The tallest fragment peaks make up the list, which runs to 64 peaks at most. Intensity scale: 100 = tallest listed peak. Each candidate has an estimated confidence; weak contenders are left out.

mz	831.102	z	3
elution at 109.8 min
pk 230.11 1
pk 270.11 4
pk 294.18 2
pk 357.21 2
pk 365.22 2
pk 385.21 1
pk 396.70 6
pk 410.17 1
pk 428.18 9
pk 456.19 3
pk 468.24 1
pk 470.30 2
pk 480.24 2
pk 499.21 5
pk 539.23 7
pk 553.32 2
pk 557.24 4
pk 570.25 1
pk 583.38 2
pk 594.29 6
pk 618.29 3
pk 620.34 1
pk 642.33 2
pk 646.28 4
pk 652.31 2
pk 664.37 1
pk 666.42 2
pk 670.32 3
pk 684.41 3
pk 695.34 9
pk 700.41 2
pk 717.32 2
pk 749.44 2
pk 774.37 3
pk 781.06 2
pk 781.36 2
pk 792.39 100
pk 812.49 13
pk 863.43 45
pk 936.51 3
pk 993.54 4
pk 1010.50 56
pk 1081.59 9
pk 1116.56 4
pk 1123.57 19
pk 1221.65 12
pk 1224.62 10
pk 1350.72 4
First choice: LKDLLTQPGDWTLFAPTNDAFK [99%]
PTMs: none
Calculated mass: 2490.2795 Da
Intensity explained: 83%
Bond coverage: 15 of 21
From protein: Periostin (Postn, Q62009)
Protein positions: 523-544
Measured neutral mass: 2490.284 Da
Specificity: one end was not made by the enzyme
Peak identities: 294.18: y2; 365.22: y3; 480.24: y4; 594.29: y5; 695.34: y6; 792.39: y7; 396.70: y7 2+; 863.43: y8; 1010.50: y9; 1123.57: y10; 1224.62: y11; 357.21: b3; 470.30: b4; 583.38: b5; 812.49: b7; 1081.59: b10; 774.37: y7-H2O; 1116.56: y20-H2O 2+; 666.42: b6-H2O; 1350.72: b12-H2O; 230.11: internal TQ; 270.11: internal PGD; 456.19: internal PGDW; 499.21: internal PTNDA; 557.24: internal PGDWT; 646.28: internal PTNDAF; 670.32: internal PGDWTL

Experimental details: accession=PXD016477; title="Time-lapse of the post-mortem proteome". Sample: Mus musculus. Protein cleavage by trypsin. Data acquired on Q Exactive.